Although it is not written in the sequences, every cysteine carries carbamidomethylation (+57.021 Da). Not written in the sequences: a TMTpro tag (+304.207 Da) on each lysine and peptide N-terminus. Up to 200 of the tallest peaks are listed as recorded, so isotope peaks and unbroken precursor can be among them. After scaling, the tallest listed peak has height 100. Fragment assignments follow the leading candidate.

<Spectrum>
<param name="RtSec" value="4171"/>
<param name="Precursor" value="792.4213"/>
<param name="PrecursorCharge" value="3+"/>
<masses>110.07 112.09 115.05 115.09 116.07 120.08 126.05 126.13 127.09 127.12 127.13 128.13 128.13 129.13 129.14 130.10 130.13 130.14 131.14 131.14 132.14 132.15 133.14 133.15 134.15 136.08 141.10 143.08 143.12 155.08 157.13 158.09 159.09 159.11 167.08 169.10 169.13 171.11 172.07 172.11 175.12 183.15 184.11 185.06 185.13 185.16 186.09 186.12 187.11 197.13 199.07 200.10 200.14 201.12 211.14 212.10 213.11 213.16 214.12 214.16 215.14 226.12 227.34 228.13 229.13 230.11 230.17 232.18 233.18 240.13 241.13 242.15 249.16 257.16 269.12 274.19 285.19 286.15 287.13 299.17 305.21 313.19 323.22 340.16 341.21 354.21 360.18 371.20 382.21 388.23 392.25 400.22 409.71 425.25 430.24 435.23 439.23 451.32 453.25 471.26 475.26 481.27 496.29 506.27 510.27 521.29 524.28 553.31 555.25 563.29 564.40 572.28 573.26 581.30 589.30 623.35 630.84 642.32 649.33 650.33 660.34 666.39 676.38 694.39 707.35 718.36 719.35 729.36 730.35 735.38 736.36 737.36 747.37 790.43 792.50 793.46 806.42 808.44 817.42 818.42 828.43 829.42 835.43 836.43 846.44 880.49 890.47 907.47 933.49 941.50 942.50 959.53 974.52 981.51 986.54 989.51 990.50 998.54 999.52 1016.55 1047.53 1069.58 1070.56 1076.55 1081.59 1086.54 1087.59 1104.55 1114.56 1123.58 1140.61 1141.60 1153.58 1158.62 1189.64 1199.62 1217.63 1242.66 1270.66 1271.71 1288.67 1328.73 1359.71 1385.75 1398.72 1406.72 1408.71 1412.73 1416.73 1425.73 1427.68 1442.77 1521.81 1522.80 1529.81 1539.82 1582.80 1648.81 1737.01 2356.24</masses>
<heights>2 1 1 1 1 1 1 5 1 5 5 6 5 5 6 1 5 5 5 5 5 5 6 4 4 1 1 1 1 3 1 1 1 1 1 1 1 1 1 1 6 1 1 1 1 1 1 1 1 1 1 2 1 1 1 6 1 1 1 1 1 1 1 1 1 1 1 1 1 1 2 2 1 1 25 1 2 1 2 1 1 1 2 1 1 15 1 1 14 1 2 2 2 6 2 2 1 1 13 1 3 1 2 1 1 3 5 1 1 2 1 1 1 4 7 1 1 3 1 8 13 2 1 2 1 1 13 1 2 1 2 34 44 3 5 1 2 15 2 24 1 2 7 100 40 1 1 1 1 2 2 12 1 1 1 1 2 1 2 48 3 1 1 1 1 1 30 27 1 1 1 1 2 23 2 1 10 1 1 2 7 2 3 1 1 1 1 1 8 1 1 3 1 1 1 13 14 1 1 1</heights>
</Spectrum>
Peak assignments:
- 112.09: R-NH3 immonium
- 115.05: int. GG
- 115.09: int. AA-CO
- 126.13: reporter ion
- 127.09: int. PG-CO
- 127.12: reporter ion
- 127.13: reporter ion
- 128.13: reporter ion
- 128.13: reporter ion
- 129.13: reporter ion
- 129.14: reporter ion
- 130.13: reporter ion
- 130.14: reporter ion
- 131.14: reporter ion
- 131.14: reporter ion
- 132.14: reporter ion
- 132.15: reporter ion
- 133.14: reporter ion
- 133.15: reporter ion
- 134.15: reporter ion
- 143.08: int. AA
- 143.12: int. GL-CO
- 155.08: int. PG
- 157.13: int. LA-CO
- 158.09: y1-NH3
- 159.11: int. SV-CO
- 169.10: int. SV-H2O
- 169.13: int. VP-CO
- 171.11: int. GL
- 172.07: int. GGG
- 175.12: y1
- 185.13: int. LA
- 185.16: int. LV-CO
- 186.09: int. AN
- 186.12: int. NV-CO
- 187.11: int. SV
- 197.13: int. VP
- 200.10: int. AAG
- 212.10: int. PGG
- 213.11: int. PGG M+1
- 213.16: int. LV
- 214.12: int. NV
- 228.13: int. GGL
- 229.13: y4-H2O 2+
- 242.15: int. GLA
- 257.16: y2-NH3
- 269.12: int. PGGG
- 274.19: y2
- 286.15: y5-H2O 2+
- 299.17: int. GGLA
- 305.21: tag ion
- 313.19: int. GLAA
- 371.20: y3-NH3
- 382.21: int. PGGGL
- 388.23: y3
- 392.25: b1
- 453.25: int. PGGGLA
- 475.26: y4
- 521.29: b2
- 572.28: y5-NH3
- 589.30: y5
- 650.33: b3
- 660.34: y6
- 719.35: b4-H2O
- 729.36: y7-H2O
- 730.35: y7-NH3
- 737.36: b4
- 747.37: y7
- 808.44: a5
- 818.42: b5-H2O
- 828.43: y8-H2O
- 829.42: y8-NH3
- 836.43: b5
- 846.44: y8
- 933.49: b6
- 942.50: y9-NH3
- 959.53: y9
- 990.50: b7
- 998.54: y10-H2O
- 999.52: y10-NH3
- 1016.55: y10
- 1047.53: b8
- 1069.58: y11-H2O
- 1070.56: y11-NH3
- 1076.55: a9
- 1086.54: b9-H2O
- 1087.59: y11
- 1104.55: b9
- 1140.61: y12-H2O
- 1141.60: y12-NH3
- 1158.62: y12
- 1189.64: a10
- 1199.62: b10-H2O
- 1217.63: b10
- 1270.66: b11-H2O
- 1271.71: y13
- 1288.67: b11
- 1328.73: y14
- 1359.71: b12
- 1385.75: y15
- 1398.72: b13-H2O
- 1416.73: b13
- 1425.73: y16-NH3
- 1442.77: y16
- 1521.81: y17-H2O
- 1522.80: y17-NH3
- 1529.81: b14
- 1539.82: y17
Leading candidate: SEESVPGGGLAAGLVSANSNVR
P(correct): 0.99
Competing matches: none in contention
Modified residues: only the fixed ones | Chemical formula: C93[13C]7H168N28[15N]2O36 | Calculated monoisotopic mass: 2374.2413 Da | Share of listed intensity explained: 84% | Bonds covered: 21 of 21 | From protein: Ral GTPase-activating protein subunit alpha-1 (Ralgapa1, O55007) | Position in protein: 1574-1595 | Order not shown by the fragments: none

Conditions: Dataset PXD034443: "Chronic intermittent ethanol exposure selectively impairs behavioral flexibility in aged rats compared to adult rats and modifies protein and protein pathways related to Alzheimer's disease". Source organism: Rattus norvegicus. Sample details: material: hippocampus; time: young adult (8 weeks old at start); tmt mix: ethanol gavage and water gavage rats; fraction: 21. Digestion protease: trypsin. Mass spectrometer: Q Exactive HF.